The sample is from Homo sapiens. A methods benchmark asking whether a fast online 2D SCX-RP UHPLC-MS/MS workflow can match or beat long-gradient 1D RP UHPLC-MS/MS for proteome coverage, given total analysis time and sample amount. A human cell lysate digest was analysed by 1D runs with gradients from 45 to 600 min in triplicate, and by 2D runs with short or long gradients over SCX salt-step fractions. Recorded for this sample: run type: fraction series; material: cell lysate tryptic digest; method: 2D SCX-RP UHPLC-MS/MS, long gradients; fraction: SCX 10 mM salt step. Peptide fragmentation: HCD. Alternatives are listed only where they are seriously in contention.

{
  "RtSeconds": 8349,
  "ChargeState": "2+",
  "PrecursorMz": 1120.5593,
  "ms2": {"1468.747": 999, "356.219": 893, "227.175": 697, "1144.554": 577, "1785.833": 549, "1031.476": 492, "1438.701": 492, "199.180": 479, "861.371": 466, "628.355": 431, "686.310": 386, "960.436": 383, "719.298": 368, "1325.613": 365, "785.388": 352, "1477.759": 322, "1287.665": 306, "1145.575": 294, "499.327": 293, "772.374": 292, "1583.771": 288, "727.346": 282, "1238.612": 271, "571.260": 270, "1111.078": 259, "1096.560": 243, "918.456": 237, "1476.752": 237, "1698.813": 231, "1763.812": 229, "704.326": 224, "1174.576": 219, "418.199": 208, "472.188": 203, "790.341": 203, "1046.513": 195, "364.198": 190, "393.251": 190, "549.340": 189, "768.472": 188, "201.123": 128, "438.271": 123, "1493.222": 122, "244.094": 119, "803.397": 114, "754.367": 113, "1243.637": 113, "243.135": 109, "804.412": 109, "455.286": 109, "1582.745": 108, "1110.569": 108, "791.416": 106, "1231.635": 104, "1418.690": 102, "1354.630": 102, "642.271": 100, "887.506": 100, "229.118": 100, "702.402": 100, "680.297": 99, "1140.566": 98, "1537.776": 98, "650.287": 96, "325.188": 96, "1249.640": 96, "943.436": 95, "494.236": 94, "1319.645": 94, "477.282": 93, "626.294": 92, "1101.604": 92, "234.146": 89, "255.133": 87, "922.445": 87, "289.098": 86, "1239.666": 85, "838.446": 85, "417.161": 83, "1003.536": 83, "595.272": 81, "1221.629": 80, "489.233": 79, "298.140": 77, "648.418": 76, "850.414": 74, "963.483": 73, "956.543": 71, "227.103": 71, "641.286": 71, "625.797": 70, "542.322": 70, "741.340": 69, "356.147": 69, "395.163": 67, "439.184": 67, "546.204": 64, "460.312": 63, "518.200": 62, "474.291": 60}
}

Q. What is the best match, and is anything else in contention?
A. LLEVSDDPQVLAVAAHDVGEY, probability 0.99

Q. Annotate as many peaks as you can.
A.
199.18: a2
227.18: b2
325.19: internal-PQV
356.22: b3
417.16: internal-VSDD
438.27: internal-PQVL
455.29: b4
542.32: b5
719.30: y6
754.37: b7-18
772.37: b7
790.34: y7
861.37: y8
960.44: y9
1031.48: y10
1096.56: b10
1144.55: y11
1243.64: y12
1468.75: y14
1583.77: y15
1698.81: y16
1785.83: y17

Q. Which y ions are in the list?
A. y6, y7, y8, y9, y10, y11, y12, y14, y15, y16 and y17.

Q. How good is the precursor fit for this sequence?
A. The error is +1.4 ppm, given a calculated m/z of 1120.5577.

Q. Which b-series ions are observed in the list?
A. b2, b3, b4, b5, b7 and b10.